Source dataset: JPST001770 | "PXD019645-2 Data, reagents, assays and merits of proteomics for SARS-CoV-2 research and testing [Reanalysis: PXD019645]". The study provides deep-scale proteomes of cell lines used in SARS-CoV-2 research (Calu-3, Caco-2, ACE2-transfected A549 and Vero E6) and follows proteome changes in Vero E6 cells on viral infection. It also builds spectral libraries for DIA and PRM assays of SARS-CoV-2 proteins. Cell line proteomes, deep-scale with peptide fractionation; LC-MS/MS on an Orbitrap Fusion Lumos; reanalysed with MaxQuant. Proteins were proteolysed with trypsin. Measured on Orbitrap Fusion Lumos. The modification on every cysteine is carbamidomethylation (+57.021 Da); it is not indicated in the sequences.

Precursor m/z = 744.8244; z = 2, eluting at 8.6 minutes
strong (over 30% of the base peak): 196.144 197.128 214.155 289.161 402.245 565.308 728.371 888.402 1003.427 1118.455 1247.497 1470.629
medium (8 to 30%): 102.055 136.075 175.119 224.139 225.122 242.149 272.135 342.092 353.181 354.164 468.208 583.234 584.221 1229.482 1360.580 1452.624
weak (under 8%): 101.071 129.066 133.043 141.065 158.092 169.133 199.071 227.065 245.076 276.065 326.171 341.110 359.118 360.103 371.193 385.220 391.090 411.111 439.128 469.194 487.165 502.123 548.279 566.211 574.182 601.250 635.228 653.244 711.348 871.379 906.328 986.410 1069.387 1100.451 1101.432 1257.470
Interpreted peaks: 1247.50 -> y9, 888.40 -> y6, 1118.46 -> y8, 565.31 -> y4, 1003.43 -> y7, 214.16 -> a2, 728.37 -> y5, 402.25 -> y3, 289.16 -> y2, 224.14 -> b2-H2O, 175.12 -> y1, 1229.48 -> y9-H2O, 225.12 -> b2-NH3, 102.06 -> Imm-E, 584.22 -> b5-NH3, 272.14 -> y2-NH3, 583.23 -> b5-H2O, 354.16 -> b3-NH3, 1360.58 -> y10, 242.15 -> b2, 342.09 -> internal EDD-H2O, 468.21 -> b4-H2O, 353.18 -> b3-H2O, 136.08 -> Imm-Y, 360.10 -> internal EDD, 469.19 -> b4-NH3, 548.28 -> y4-NH3, 1069.39 -> b8-H2O, 385.22 -> y3-NH3, 906.33 -> b7-H2O, 1101.43 -> y8-NH3, 101.07 -> a1, 227.07 -> internal ED-H2O, 245.08 -> internal ED, 371.19 -> b3, 391.09 -> internal DDC, 871.38 -> y6-NH3, 487.17 -> internal CYY, 1100.45 -> y8-H2O, 711.35 -> y5-NH3, 133.04 -> Imm-C(cam), 601.25 -> b5, 439.13 -> internal DCY, 276.07 -> internal DC, 158.09 -> y1-NH3, 986.41 -> y7-NH3
Likeliest peptide: QLEDDCYYINR
ID confidence: secure
Close rivals: nothing close
Molecular formula: C63H93N17O23S; Calculated mass: 1487.6351 Da; Precursor error: -0.6 ppm; Cleavages seen: 10 of 10; Observed mass: 1487.634 Da; Stretches of unproven order: none